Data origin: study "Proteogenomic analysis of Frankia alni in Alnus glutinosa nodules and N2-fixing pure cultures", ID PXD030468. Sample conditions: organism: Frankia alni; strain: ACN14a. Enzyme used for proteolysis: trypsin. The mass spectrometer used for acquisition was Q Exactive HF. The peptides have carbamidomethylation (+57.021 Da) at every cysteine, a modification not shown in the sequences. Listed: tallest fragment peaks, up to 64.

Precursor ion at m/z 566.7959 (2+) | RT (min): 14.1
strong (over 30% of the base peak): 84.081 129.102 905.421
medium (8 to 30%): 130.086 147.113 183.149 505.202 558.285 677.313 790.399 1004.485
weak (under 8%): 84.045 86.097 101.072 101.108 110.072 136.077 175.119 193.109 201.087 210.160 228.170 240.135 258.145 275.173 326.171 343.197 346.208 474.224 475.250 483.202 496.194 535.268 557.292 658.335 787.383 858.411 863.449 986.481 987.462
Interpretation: KVDISDEAQK
Chance of being right: 98%
Modified residues: none
Elemental formula: C47H81N13O19
Monoisotopic mass: 1131.5772 Da
Matched intensity: 83%
Backbone bonds with an ion: 8 of 9
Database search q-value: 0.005
Neutral mass: 1131.577 Da
Peptide ends: one end was not made by the enzyme
Order taken from the database: S5-D6
What each peak is: 147.113 -> y1, 275.173 -> y2, 346.208 -> y3, 475.250 -> y4, 677.313 -> y6, 790.399 -> y7, 905.421 -> y8, 1004.485 -> y9, 228.170 -> b2, 343.197 -> b3, 658.335 -> b6, 787.383 -> b7, 858.411 -> b8, 986.481 -> b9, 129.102 -> y1-18, 130.086 -> y1-17, 258.145 -> y2-17, 987.462 -> y9-17, 210.160 -> b2-18, 326.171 -> b3-17, 101.108 -> a1, 558.285 -> precursor-17^2, 201.087 -> internal EA, 84.045 -> E-18 immonium, 84.081 -> K-17 immonium, 86.097 -> L/I immonium, 101.072 -> Q immonium